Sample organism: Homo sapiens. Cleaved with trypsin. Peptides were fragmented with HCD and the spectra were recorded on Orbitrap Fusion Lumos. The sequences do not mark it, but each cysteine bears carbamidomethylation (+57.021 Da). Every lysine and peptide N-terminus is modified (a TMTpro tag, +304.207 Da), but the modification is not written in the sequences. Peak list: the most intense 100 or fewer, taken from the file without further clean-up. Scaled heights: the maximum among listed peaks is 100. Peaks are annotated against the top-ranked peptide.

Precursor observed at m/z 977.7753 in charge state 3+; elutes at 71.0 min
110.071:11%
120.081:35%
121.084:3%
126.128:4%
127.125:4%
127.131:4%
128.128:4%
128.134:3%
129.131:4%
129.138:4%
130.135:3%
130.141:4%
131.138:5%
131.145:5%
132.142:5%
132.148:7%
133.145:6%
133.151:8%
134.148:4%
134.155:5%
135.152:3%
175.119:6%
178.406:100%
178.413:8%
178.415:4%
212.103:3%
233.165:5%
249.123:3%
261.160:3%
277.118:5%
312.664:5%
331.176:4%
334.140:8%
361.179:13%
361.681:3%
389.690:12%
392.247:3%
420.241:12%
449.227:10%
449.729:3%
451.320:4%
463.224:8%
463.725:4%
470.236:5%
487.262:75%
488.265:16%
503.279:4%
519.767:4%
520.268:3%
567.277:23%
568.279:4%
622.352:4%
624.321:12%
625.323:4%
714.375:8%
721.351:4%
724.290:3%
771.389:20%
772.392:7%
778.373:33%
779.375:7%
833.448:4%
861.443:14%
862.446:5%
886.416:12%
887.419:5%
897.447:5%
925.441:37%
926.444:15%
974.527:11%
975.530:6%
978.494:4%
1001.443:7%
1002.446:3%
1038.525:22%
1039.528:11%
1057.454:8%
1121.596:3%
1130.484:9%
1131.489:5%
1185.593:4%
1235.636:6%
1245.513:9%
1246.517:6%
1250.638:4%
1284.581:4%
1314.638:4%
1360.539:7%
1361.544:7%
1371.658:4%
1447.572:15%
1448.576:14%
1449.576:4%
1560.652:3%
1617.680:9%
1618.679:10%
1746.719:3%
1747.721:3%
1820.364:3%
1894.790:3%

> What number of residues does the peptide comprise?
The peptide is 23 residues long.

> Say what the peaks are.
175.119 → y1 +R
487.262 → y4 +PNT
624.321 → y5 +H
312.664 → y5²⁺
771.389 → y6 +F
886.416 → y7 +D
1001.443 → y8 +D
1130.484 → y9 +E
1245.513 → y10 +D
1360.539 → y11 +D
1447.572 → y12 +S
724.290 → y12²⁺
1560.652 → y13 +L
1617.680 → y14 +G
1746.719 → y15 +E
420.241 → b1 +D
567.277 → b2 +M[+15.9949]
721.351 → b4 +PG
778.373 → b5 +G
925.441 → b6 +F
1038.525 → b7 +L
1185.593 → b8 +F
1314.638 → b9 +E
1371.658 → b10 +G
470.236 → y4-NH3
503.279 → b2-CH4SO
714.375 → b5-CH4SO
861.443 → b6-CH4SO
974.527 → b7-CH4SO
1121.596 → b8-CH4SO
1250.638 → b9-CH4SO
392.247 → a1
897.447 → a6
212.103 → int(PN)
233.165 → int(FL-CO)
249.123 → int(FE-CO)
261.160 → int(FL)
277.118 → int(FE)
334.140 → int(FEG)
110.071 → H immonium
120.081 → F immonium
126.128 → reporter ion
127.125 → reporter ion
127.131 → reporter ion
128.128 → reporter ion
128.134 → reporter ion
129.131 → reporter ion
129.138 → reporter ion
130.135 → reporter ion
130.141 → reporter ion
131.138 → reporter ion
131.145 → reporter ion
132.142 → reporter ion
132.148 → reporter ion
133.145 → reporter ion
133.151 → reporter ion
134.148 → reporter ion
134.155 → reporter ion
135.152 → reporter ion
121.084 → F immonium iso1
488.265 → y4 iso1
568.279 → b2 iso1
625.323 → y5 iso1
772.392 → y6 iso1
779.375 → b5 iso1
862.446 → b6-CH4SO iso1
887.419 → y7 iso1
926.444 → b6 iso1
975.530 → b7-CH4SO iso1
1002.446 → y8 iso1
1039.528 → b7 iso1
1131.489 → y9 iso1
1246.517 → y10 iso1
1361.544 → y11 iso1
1448.576 → y12 iso1
1449.576 → y12 iso2
1618.679 → y14 iso1
1747.721 → y15 iso1

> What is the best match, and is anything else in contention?
1. DM[+15.9949]PGGFLFEGLSDDEDDFHPNTR, probability 99%